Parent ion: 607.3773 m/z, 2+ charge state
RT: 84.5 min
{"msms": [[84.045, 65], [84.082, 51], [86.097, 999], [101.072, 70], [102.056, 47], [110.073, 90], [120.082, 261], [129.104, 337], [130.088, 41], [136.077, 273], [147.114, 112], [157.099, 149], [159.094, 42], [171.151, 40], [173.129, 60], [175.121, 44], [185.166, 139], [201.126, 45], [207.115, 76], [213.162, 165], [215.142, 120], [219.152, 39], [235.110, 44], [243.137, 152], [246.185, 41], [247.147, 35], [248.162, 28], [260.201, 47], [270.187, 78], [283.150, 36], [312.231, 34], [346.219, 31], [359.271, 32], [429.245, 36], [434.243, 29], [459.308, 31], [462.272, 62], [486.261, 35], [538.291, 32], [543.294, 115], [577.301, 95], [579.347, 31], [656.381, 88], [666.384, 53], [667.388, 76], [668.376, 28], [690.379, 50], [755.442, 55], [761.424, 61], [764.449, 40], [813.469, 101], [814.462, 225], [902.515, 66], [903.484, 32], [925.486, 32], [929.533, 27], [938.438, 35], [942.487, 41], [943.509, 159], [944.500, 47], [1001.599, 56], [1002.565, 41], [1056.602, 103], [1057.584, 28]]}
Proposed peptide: LVVFVLGGPGAGK - 99%
Elemental formula: C58H96N14O14
Intensity explained: 45%
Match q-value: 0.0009
Protein match: UMP-CMP kinase (CMPK1, P30085)
Residues: 4-16
Neutral mass: 1212.740 Da
Stretches of unproven order: L1-V2, P9-G12
Identified fragments:
84.08 → imm K-17
86.10 → imm L/I
120.08 → imm F
129.10 → y1-18
130.09 → y1-17
147.11 → y1
185.17 → a2
213.16 → b2
312.23 → b3
429.25 → y5
543.29 → y7
656.38 → y8
755.44 → y9
902.52 → y10
1001.60 → y11

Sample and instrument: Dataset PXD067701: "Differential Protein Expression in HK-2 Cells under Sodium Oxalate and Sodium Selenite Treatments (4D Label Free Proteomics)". Source species: Homo sapiens. Conditions of this sample: strain: HK-2; material: cells; treatment: sodium oxalate. enzyme=trypsin. The fragmentation method was HCD, and the measurements were made on Q Exactive.